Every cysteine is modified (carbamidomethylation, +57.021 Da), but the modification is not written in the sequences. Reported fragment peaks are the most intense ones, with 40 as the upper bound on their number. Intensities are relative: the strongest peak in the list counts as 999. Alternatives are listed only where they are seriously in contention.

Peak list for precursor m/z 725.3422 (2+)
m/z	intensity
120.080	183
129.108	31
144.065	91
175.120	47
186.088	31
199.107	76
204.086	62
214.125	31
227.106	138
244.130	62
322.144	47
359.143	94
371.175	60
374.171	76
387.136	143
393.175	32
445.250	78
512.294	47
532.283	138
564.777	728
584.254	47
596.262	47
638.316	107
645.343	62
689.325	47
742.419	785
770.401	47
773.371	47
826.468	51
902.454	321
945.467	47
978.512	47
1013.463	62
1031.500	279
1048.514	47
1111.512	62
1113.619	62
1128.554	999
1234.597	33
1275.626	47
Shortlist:
1. SSFPECPISGVNR [0.99]
Chemical formula: C61H96N18O21S | Calculated monoisotopic mass: 1448.6718 Da | Precursor mass error: -1.4 ppm | Share of listed intensity explained: 80% | Bond coverage: 8 of 12 | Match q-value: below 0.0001 | Protein match: Acyl-protein thioesterase 1 (LYPLA1, A0A0B8RTH9)
Fragment assignments:
y(10)	1128.554
y(7)	742.419
y(10)^2	564.777
y(8)	902.454
y(9)	1031.500
immonium F	120.080
internal PEC	387.136
internal PE	227.106
y(5)	532.283
y(11)^2	638.316
y(4)	445.250
internal PE-CO	199.107
internal FPE	374.171
internal SGV	244.130
y(10)-NH3	1111.512
internal CPI	371.175
y(1)	175.120
b(3)	322.144
y(11)	1275.626

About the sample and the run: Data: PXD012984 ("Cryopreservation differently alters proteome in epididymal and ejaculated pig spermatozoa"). In terms of species, the sample is from Sus scrofa domesticus. Conditions of this sample: material: spermatozoa. The protease here was trypsin. Recorded on TripleTOF 5600.